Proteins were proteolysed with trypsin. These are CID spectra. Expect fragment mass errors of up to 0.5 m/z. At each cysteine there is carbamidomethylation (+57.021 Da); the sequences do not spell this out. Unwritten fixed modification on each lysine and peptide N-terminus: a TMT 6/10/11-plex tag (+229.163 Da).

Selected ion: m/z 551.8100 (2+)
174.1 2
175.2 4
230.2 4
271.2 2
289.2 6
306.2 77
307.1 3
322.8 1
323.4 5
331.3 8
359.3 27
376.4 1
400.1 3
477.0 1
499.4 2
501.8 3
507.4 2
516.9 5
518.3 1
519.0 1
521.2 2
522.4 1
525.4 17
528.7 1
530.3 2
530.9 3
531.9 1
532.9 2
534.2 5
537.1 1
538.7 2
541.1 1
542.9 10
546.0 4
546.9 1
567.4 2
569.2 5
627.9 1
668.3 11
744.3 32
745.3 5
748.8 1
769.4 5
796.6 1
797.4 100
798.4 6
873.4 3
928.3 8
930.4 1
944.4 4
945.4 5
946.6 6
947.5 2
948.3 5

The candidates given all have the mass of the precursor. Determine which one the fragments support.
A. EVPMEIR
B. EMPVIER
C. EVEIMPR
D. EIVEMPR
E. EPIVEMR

Answer E: EPIVEMR.

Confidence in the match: good, 85%
Assigned peaks:
y1: 175.2
y2: 306.2
y4: 534.2
y6: 744.3
b1: 359.3
b3: 569.2
b4: 668.3
b5: 797.4
b6: 928.3
a1: 331.3
a5: 769.4
p-18^2+: 542.9
y6 isotope: 745.3
b5 isotope: 798.4